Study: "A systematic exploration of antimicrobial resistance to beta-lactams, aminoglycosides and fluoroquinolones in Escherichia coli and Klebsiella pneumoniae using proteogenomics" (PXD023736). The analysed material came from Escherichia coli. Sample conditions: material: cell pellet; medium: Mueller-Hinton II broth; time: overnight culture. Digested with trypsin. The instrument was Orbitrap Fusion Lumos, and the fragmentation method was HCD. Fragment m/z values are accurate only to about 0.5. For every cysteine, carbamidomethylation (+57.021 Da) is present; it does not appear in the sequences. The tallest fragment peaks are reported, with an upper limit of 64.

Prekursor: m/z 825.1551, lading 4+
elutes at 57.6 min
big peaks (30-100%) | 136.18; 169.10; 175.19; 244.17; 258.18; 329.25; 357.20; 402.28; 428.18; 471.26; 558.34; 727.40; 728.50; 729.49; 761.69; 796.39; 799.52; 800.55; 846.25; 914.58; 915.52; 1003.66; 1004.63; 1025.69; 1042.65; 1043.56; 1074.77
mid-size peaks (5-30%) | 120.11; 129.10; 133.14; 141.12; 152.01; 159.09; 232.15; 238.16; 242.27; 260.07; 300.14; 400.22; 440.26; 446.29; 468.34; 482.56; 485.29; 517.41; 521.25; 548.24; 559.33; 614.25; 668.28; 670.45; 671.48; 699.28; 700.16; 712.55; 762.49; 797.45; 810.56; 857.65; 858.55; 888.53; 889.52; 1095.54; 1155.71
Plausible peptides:
- APCVWLPGNHDFQPAMYSALQDAGISPAKR (99%)
Mods: only the fixed ones; Molecular formula: C147H221N41O42S2; Precursor mass error: +1.6 ppm; Explained intensity: 50%; Backbone bonds with an ion: 17 of 29; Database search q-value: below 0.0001; Protein: 3',5'-cyclic adenosine monophosphate phosphodiesterase CpdA (cpdA, P0AEW5); Protein positions: 86-115; Protein's organism: Escherichia coli; Order not shown by the fragments: A1-P2, P7-Q13, M16-A19, P27-K29
Peaks accounted for: 120.11 immonium F | 136.18 immonium Y | 141.12 a2 | 159.09 immonium W | 169.10 b2 | 175.19 y1 | 329.25 b3 | 400.22 a4 or y8(2+) | 428.18 b4 | 471.26 y4 | 558.34 y5 | 559.33 y5 M+1 | 614.25 b5 | 671.48 y6 | 727.40 b6 | 728.50 y7 | 729.49 y7 M+1 | 799.52 y8 | 800.55 y8 M+1 | 810.56 b14(2+) | 846.25 b15(2+) | 888.53 y17(2+) | 914.58 y9 | 915.52 y9 M+1 | 1042.65 y10 | 1043.56 y10 M+1 | 1155.71 y11